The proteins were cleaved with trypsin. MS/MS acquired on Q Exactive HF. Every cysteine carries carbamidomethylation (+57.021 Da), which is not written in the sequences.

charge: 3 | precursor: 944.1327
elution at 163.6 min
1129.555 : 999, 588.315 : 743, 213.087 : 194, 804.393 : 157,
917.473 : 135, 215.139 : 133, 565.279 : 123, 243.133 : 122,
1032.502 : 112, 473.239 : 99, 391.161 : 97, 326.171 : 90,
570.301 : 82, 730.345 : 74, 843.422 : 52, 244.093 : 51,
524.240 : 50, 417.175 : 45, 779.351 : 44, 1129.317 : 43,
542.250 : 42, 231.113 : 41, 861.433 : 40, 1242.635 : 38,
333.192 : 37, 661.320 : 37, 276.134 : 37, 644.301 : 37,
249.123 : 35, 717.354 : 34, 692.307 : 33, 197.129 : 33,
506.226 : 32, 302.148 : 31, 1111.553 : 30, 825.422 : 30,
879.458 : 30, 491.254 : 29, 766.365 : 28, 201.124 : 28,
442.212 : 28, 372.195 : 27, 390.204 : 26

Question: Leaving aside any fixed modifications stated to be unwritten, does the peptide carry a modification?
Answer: No, none to report.

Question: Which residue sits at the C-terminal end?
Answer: Residue: lysine (K).

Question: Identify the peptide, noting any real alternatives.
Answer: EIFTSTSIFQDAFTIPDISEPGTWK (prob. 99%)

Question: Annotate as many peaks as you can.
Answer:
* 333.192 = y2
* 588.315 = y5
* 717.354 = y6
* 804.393 = y7
* 917.473 = y8
* 1032.502 = y9
* 1129.555 = y10
* 565.279 = y10++
* 1242.635 = y11
* 243.133 = b2
* 390.204 = b3
* 491.254 = b4
* 766.365 = b7
* 879.458 = b8
* 570.301 = y5-H2O
* 1111.553 = y10-H2O
* 372.195 = b3-H2O
* 473.239 = b4-H2O
* 661.320 = b6-H2O
* 861.433 = b8-H2O
* 215.139 = a2
* 201.124 = SI internal
* 213.087 = PD internal
* 231.113 = FT-H2O internal
* 244.093 = QD internal
* 249.123 = FT internal
* 276.134 = FQ internal
* 326.171 = IPD internal
* 391.161 = FQD internal
* 442.212 = PGTW internal
* 542.250 = PDISE internal

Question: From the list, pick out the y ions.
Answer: y2, y5, y6, y7, y8, y9, y10 and y11.

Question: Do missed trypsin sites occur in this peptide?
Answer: The peptide contains none.

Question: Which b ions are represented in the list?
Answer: b2, b3, b4, b7 and b8.